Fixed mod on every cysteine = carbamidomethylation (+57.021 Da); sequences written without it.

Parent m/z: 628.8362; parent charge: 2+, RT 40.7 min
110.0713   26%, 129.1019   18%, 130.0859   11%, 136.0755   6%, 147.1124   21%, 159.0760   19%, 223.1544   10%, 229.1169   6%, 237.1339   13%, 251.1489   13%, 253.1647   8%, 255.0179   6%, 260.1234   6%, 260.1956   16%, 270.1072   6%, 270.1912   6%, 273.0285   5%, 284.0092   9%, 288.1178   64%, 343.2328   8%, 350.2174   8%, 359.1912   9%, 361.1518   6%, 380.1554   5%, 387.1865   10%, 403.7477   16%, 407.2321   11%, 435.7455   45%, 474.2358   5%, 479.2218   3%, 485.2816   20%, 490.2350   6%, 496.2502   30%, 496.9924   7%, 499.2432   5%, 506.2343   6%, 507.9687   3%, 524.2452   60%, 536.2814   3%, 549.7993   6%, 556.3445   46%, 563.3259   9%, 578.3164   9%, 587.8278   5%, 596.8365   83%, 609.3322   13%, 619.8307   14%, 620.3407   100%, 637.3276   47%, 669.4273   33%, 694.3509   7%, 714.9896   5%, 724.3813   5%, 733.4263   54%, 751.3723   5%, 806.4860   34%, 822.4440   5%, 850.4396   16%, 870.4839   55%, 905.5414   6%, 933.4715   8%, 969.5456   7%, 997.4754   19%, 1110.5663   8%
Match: TGEVHIGGVM[+15.9949]LK (confidence 0.99)
Mods: oxidation on M10 | Precursor error: -1.3 ppm | Explained intensity: 92% | Protein: Fermitin family homolog 2 (FERMT2, Q96AC1) | Protein positions: 36-47 | Precursor neutral mass: 1255.658 Da
Fragment annotation: 620.34 [y6], 596.84 [precursor-64(2+)], 288.12 [b3], 524.25 [b5], 870.48 [y8], 733.43 [y7], 637.33 [b6], 556.34 [y6-64], 435.75 [y8(2+)], 806.49 [y8-64], 669.43 [y7-64], 496.25 [a5], 110.07 [Imm-H], 147.11 [y1], 485.28 [y9(2+)], 997.48 [b10], 159.08 [b2], 129.10 [y1-18], 260.20 [y2], 403.75 [y8-64(2+)], 850.44 [b9], 619.83 [precursor-18(2+)], 237.13 [VH internal], 609.33 [a6], 251.15 [HI internal], 407.23 [y3], 130.09 [y1-17], 223.15 [HI-28 internal], 387.19 [b4], 359.19 [a4], 578.32 [y11(2+)], 563.33 [y5], 343.23 [y3-64], 933.47 [b10-64], 1110.57 [b11], 350.22 [VHI internal], 694.35 [b7], 969.55 [y9], 490.24 [b10-18(2+)], 506.23 [b5-18], 361.15 [GGVM[+15.9949] internal], 229.12 [EV internal], 549.80 [y10(2+)], 260.12 [a3], 270.11 [b3-18], 822.44 [a9], 751.37 [b8], 499.24 [b10(2+)]

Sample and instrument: Sample: Homo sapiens. Fragmented by HCD.